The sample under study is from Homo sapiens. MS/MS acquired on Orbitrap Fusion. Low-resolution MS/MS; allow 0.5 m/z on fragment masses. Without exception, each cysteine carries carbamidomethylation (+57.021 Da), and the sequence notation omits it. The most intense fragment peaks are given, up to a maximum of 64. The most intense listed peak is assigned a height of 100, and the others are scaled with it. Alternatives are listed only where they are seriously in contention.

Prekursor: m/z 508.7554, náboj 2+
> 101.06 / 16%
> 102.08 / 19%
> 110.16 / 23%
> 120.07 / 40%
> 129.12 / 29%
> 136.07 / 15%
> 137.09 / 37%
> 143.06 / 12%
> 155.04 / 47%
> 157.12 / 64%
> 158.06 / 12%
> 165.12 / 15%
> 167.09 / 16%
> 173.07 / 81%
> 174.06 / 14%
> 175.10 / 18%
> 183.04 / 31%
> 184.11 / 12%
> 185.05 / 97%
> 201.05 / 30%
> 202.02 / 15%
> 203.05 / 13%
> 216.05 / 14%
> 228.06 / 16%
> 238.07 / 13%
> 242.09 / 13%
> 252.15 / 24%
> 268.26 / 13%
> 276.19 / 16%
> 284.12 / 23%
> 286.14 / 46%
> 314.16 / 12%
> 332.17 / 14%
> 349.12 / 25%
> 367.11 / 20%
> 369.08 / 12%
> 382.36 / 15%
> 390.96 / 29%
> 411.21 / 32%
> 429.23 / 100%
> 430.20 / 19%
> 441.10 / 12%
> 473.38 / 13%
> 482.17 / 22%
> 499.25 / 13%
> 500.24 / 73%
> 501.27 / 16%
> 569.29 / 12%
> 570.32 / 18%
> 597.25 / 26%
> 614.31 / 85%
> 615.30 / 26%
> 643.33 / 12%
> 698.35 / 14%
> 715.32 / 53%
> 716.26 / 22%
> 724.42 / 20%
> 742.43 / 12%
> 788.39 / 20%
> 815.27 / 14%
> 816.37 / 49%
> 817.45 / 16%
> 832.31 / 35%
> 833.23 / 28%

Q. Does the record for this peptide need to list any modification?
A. Yes, it carries a heavy SILAC label on R9.

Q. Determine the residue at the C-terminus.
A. Arginine, i.e. R.

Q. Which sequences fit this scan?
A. EATTNAPFR[Label:13C(6)15N(4)] (almost certain)

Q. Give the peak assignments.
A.
102.08	a1+
120.07	imm(F)
167.09	y1-H2O+
173.07	a2+
183.04	b2-H2O+
185.05	y1+
201.05	b2+
284.12	b3-H2O+
314.16	y2-H2O+
332.17	y2+
411.21	y3-H2O+
429.23	y3+
430.20	y3+ M+1
500.24	y4+
501.27	y4+ M+1
597.25	y5-NH3+
614.31	y5+
615.30	y5+ M+1
698.35	y6-NH3+
715.32	y6+
716.26	y6+ M+1
815.27	b8-NH3+
816.37	y7+
817.45	y7+ M+1
832.31	b8+

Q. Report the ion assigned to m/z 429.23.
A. The peak at m/z 429.23 comes from y3+, that is, the last 3 residues (PFR), charge 1+.

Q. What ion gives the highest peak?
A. The ion y3+ accounts for m/z 429.23: the last 3 residues (PFR), charge 1+.

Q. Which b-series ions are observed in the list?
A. b2 and b8.